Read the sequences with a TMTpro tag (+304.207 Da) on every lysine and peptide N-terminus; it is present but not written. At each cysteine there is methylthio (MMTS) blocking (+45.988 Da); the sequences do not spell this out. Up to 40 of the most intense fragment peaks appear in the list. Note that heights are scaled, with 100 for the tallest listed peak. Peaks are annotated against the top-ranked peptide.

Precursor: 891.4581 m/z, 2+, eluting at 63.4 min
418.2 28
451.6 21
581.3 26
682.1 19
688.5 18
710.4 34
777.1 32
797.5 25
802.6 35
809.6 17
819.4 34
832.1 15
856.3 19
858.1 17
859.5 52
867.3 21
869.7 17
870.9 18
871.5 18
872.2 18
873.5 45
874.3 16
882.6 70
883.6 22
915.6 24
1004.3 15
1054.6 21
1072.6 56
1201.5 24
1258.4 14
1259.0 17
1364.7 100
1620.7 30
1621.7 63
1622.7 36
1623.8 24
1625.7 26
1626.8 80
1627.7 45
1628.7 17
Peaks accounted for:
y7: 872.2
y9 +SL: 1072.6
y10 +E: 1201.5
y11 +Y: 1364.7
b1 +L: 418.2
b2 +Y: 581.3
b3 +E: 710.4
b4 +S: 797.5
y9-H2O: 1054.6
precursor-H2O^2: 882.6
Best match: LYESLTYSQMSR (confidence 90%)
Mods: only the fixed ones
Precursor error: +1.5 ppm
Intensity explained: 33%
Backbone bonds with an ion: 5 of 11
Protein match: Chromodomain-helicase-DNA-binding protein 6 (CHD6, Q8TD26)
Location: 1639-1650
Organism: Homo sapiens
Residues whose order the peaks leave open: T6-R12

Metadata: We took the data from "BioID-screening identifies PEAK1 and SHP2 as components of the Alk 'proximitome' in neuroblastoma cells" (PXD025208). The sample was obtained from Homo sapiens. Recorded for this sample: strain: neuroblastoma cell line expressing inducible ALK-BirA*; material: cells; extract: streptavidin pull-down of biotinylated proteins. Peptides were generated by digestion with trypsin. Precursors were fragmented using CID; instrument: Orbitrap Fusion Lumos. Fragment tolerance: 0.5 m/z.